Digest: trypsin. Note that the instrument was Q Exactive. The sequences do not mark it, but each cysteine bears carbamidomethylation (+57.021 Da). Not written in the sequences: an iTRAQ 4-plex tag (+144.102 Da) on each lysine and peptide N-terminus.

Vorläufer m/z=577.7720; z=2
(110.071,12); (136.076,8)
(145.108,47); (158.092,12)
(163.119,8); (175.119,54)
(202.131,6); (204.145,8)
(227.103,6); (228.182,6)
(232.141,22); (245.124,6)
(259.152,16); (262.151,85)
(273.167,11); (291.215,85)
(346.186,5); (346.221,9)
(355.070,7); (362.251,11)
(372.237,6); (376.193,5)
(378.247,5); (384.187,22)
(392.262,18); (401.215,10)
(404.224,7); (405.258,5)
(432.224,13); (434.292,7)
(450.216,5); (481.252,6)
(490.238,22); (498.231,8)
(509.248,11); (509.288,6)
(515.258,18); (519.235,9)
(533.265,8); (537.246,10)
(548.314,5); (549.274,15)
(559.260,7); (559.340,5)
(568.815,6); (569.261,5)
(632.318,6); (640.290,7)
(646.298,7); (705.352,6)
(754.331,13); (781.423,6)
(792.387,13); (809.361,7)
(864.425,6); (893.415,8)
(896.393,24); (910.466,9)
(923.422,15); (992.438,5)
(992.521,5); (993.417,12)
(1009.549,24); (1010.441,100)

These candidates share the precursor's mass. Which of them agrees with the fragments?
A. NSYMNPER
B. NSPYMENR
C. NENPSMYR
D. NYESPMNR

Candidate A. A count of matched b and y ions gives 11 for A, 5 for B, 3 for C and 3 for D.

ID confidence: 99%
Annotated peaks: y1 at 175.12; y3 at 401.22; y4 at 515.26; y5 at 646.30; y6 at 809.36; y7 at 896.39; b1 at 259.15; b2 at 346.19; b3 at 509.25; b4 at 640.29; b5 at 754.33; y1-NH3 at 158.09; y3-NH3 at 384.19; y4-NH3 at 498.23; a3 at 481.25; precursor-NH3 2+ at 569.26; Y immonium at 136.08; whole tag at 145.11